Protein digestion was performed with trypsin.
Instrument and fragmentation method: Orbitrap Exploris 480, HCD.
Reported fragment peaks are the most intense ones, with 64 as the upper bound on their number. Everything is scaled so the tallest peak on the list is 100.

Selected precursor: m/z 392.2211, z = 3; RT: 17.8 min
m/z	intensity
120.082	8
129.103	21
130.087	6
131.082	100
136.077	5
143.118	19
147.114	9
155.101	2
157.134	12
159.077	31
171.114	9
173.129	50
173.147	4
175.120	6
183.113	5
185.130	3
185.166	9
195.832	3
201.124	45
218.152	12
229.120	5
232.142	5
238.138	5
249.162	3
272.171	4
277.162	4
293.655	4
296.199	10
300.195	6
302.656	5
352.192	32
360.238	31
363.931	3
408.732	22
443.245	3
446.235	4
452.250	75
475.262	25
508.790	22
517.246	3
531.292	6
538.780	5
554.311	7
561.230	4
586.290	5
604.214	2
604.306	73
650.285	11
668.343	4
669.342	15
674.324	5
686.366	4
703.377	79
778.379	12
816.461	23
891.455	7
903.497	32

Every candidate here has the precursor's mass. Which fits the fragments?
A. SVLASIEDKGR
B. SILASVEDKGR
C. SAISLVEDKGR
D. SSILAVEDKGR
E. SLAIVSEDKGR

Candidate C, SAISLVEDKGR. Counting the matched b and y ions gives 8 for A, 10 for B, 15 for C, 9 for D and 10 for E.

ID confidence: 99%
Assigned peaks: 175.120 y1, 232.142 y2, 360.238 y3, 475.262 y4, 238.138 y4²⁺, 604.306 y5, 302.656 y5²⁺, 703.377 y6, 352.192 y6²⁺, 816.461 y7, 408.732 y7²⁺, 903.497 y8, 452.250 y8²⁺, 508.790 y9²⁺, 159.077 b2, 586.290 y5-H2O, 293.655 y5-H2O²⁺, 443.245 y8-H2O²⁺, 131.082 a2, 157.134 int(AI-CO), 173.129 int(IS-CO), 183.113 int(IS-H2O), 185.130 int(AI), 201.124 int(IS), 229.120 int(VE), 300.195 int(SLV)